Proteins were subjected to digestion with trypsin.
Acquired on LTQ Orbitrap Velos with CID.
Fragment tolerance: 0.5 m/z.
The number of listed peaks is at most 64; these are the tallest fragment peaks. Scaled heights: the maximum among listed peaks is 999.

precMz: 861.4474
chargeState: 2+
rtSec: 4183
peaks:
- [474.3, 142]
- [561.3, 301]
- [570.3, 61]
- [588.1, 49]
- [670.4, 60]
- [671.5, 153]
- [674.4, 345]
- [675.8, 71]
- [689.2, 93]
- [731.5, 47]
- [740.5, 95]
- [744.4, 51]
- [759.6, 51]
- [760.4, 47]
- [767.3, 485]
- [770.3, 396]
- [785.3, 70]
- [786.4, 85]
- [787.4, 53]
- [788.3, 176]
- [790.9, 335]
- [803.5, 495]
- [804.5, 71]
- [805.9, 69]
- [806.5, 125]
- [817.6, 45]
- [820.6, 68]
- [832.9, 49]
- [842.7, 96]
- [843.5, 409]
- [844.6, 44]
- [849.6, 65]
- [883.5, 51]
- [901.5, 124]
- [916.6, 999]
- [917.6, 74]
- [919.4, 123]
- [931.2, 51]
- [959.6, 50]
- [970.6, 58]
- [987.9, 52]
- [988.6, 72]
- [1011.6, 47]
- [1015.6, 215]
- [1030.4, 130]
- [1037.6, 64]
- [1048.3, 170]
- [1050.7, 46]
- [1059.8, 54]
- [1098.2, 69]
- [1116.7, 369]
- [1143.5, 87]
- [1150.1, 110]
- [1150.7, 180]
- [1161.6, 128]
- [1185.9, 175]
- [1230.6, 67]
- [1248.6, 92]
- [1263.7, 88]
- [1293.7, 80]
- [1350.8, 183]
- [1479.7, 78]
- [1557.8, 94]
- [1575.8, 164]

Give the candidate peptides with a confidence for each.
EIESM(ox)TVLELSDLVK
P(correct): 99%
Close rivals: nothing close

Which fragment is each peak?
[(474.3, "y4+"), (561.3, "y5+"), (674.4, "y6+"), (803.5, "y7+"), (916.6, "y8+"), (1015.6, "y9+"), (1116.7, "y10+"), (1263.7, "y11+"), (1350.8, "y12+"), (675.8, "y12++"), (1479.7, "y13+"), (740.5, "y13++"), (919.4, "b8+"), (1161.6, "b10+"), (1248.6, "b11+"), (1575.8, "b14+"), (786.4, "y7-NH3+"), (588.1, "b5-H2O+"), (689.2, "b6-H2O+"), (788.3, "b7-H2O+"), (901.5, "b8-H2O+"), (1030.4, "b9-H2O+"), (1143.5, "b10-H2O+"), (1230.6, "b11-H2O+"), (1557.8, "b14-H2O+"), (787.4, "y7-NH3+ 13C"), (804.5, "y7+ 13C"), (917.6, "y8+ 13C")]

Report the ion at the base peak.
The ion at m/z 916.6 is y8+, corresponding to the last 8 residues (LELSDLVK), charge 1+.